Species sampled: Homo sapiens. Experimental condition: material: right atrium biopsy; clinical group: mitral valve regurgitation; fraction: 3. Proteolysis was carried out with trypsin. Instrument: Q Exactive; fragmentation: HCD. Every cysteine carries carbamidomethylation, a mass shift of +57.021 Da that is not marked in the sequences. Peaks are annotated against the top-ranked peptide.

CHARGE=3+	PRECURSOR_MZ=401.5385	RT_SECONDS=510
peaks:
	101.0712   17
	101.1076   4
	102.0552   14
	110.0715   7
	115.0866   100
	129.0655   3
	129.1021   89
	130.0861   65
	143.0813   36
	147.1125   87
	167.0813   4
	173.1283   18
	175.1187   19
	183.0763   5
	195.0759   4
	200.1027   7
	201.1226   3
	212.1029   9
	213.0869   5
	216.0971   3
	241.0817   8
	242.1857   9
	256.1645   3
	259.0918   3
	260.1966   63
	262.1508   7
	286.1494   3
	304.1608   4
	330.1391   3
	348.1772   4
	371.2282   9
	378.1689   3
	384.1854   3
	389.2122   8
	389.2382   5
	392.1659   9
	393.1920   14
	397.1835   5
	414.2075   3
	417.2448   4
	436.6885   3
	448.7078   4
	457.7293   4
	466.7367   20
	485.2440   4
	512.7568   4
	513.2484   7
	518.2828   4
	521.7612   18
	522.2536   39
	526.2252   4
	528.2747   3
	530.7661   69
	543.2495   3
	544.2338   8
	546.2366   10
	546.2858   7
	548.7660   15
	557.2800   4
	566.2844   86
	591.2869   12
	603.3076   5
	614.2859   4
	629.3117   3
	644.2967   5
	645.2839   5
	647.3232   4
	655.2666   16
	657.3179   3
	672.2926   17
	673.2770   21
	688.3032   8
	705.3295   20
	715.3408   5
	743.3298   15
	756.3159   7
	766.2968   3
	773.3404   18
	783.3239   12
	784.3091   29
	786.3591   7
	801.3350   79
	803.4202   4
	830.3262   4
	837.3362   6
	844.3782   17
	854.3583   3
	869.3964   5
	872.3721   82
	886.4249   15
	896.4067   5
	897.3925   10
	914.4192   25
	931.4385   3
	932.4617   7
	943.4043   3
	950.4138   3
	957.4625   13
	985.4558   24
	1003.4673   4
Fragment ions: y1 = 147.1125, y2 = 260.1966, y3 = 389.2382, y4 = 518.2828, y5 = 647.3232, y6 = 803.4202, y7 = 932.4617, y7^2+ = 466.7367, y8^2+ = 530.7661, y9^2+ = 566.2844, b2 = 143.0813, b8 = 943.4043, y1-H2O = 129.1021, y1-NH3 = 130.0861, y2-H2O = 242.1857, y3-H2O = 371.2282, y5-H2O = 629.3117, y7-H2O^2+ = 457.7293, y8-H2O^2+ = 521.7612, y8-NH3^2+ = 522.2536, y9-H2O^2+ = 557.2800, a2 = 115.0866, internal AQ = 200.1027, internal EE-H2O = 241.0817, internal EE = 259.0918, internal ER = 286.1494, internal QER = 414.2075, internal AQER = 485.2440, internal QERE = 543.2495, internal EREE = 544.2338, imm(Q) = 101.0712, imm(K) = 101.1076, imm(E) = 102.0552
Best candidate: AAQEREEELK
Match probability: 99%
Other candidates: n/a
PTMs: none
Monoisotopic mass: 1201.5939 Da
Precursor error: -0.2 ppm
Intensity explained: 53%
Source protein: PALM2-AKAP2 fusion protein (PALM2AKAP2, Q9Y2D5)
Species: Homo sapiens
Residues the ladder does not order: none